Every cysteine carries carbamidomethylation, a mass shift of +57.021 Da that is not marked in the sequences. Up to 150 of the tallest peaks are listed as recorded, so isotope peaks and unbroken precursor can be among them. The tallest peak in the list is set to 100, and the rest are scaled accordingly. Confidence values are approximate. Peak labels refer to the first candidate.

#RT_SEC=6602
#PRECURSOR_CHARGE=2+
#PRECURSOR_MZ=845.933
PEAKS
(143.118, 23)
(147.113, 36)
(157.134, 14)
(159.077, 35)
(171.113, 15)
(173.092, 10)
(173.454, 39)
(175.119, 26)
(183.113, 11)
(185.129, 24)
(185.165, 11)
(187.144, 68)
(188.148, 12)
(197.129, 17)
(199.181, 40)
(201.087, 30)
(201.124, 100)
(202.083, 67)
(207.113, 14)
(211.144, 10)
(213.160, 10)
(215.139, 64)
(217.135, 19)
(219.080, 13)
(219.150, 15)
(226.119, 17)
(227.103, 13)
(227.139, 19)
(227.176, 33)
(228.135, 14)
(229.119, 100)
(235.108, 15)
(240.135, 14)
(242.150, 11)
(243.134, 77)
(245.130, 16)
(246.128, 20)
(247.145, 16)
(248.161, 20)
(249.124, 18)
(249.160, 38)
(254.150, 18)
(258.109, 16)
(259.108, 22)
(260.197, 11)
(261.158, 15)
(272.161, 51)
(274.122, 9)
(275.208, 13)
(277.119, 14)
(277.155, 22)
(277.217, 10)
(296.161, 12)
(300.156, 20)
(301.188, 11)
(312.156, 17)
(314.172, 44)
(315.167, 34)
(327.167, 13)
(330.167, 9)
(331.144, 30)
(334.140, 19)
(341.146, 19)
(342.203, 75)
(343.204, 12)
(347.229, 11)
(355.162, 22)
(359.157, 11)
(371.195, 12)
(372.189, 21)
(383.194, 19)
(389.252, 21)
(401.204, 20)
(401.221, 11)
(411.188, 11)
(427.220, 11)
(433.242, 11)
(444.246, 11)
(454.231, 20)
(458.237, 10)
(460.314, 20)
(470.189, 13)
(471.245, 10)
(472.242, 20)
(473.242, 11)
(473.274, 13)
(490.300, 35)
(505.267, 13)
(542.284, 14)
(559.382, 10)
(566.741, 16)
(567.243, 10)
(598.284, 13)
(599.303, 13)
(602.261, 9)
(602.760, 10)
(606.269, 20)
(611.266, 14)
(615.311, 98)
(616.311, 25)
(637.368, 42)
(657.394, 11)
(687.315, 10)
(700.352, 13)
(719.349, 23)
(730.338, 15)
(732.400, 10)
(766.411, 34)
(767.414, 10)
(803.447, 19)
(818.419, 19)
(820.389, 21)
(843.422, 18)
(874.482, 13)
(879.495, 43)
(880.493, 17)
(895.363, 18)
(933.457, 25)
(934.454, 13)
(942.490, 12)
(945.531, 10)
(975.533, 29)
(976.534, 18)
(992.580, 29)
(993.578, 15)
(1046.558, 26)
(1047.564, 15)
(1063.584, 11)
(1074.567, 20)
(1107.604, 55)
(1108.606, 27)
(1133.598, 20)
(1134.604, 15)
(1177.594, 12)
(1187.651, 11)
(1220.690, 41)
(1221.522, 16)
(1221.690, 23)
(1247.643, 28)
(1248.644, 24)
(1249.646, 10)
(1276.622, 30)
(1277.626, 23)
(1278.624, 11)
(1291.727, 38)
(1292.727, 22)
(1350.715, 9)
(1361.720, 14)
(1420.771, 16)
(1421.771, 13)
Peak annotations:
y1 +R 175.119
y7 803.447
y8 +A 874.482
y9 +T 975.533
y10 +A 1046.558
y11 +S 1133.598
y12 +N 1247.643
b2 +AV 171.113
b3 +C 331.144
a2 143.118
y9 13C 976.534
y10 13C 1047.564
y11 13C 1134.604
y12 13C 1248.644
y12 13C2 1249.646
Best match: AVCLNSATAAMELALR
Probability: 90%
Elemental formula: C70H123N21O23S2 | Explained intensity: 9% | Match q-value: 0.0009 | Order not fixed by the main ion series: A1-V2, A10-L15
Probable second peptide in the scan: MSNDFKGDPASAMLEVLDPEQNK, 3+, precursor 846.06. Ions: y1 147.113, b2 219.080, y2 261.158, y5 615.311, y6 730.338, y7 843.422, b8 895.363, y8 942.490, b12 1221.522

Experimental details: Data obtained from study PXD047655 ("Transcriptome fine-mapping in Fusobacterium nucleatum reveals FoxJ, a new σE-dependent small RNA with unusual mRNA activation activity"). Sample origin: Fusobacterium nucleatum subsp. nucleatum ATCC 23726. Sample details: strain: ATCC 23726; material: cells; genome: NZ_CP028109.1. The sample was digested using trypsin. The mass spectrometer used was Orbitrap Fusion, with HCD as the fragmentation method.